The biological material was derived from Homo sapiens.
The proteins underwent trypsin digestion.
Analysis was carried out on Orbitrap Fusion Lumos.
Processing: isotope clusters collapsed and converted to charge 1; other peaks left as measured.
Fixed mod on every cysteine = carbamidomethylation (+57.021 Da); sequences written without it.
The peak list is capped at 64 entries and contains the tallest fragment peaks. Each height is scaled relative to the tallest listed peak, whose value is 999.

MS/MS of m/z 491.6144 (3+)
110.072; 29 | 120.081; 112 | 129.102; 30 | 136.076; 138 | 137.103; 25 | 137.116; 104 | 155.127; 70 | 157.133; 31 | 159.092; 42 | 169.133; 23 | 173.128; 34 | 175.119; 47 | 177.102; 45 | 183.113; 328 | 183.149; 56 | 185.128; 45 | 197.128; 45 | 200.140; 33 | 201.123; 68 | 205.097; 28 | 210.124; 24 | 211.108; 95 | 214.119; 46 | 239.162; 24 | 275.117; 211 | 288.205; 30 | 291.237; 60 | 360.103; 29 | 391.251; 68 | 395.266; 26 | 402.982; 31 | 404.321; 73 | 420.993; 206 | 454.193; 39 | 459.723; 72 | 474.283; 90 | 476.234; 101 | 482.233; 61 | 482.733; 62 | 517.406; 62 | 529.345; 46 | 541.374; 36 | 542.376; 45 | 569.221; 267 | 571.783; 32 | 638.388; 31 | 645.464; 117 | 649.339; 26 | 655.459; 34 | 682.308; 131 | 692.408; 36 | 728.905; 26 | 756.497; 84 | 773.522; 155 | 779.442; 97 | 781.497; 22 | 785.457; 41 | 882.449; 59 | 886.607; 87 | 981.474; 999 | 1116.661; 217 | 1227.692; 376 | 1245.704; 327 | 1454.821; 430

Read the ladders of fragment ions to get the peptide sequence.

In neutral form, the 3+ precursor at m/z 491.6144 has a mass of 1471.821 Da.

Series: y; read from: C-terminus; start: water plus a proton (19.018):
y1 155.127: +136.109 = K(+8.01)
y2 291.237: +136.110 = K(+8.01)
y3 404.321: +113.084 = L/I
y4 517.406: +113.085 = L/I
y5 645.464: +128.058 = Q
y6 773.522: +128.058 = Q
y7 886.607: +113.085 = L/I
y9 1116.661: +230.054 = perhaps D + D
y10 1245.704: +129.043 = E
Subtracting the last y ion from MH+: 227.12 = perhaps A + R, or L/I + N, or Q + V (order unknown)

Reading, N- to C-terminus: <227.12>E<230.054>LQQLLK[Label:13C(6)15N(2)]K[Label:13C(6)15N(2)] (unresolved stretches are given as masses). L is written for L/I.

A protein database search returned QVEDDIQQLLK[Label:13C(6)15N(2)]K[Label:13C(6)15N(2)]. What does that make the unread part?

227.12 Da is QV, whose residues add up to 227.127.
230.054 Da is DD, whose residues add up to 230.054.
Calculated mass 1471.822 Da; observed 1471.821 Da.

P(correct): 0.99
What each peak is: 155.127 -> y(1); 291.237 -> y(2); 404.321 -> y(3); 517.406 -> y(4); 645.464 -> y(5); 773.522 -> y(6); 886.607 -> y(7); 1116.661 -> y(9); 1245.704 -> y(10); 137.116 -> y(1)-H2O; 756.497 -> y(6)-NH3; 1227.692 -> y(10)-H2O; 210.124 -> b(2)-H2O; 211.108 -> b(2)-NH3; 454.193 -> b(4)-H2O; 569.221 -> b(5)-H2O; 682.308 -> b(6)-H2O; 200.140 -> a(2); 360.103 -> int EDD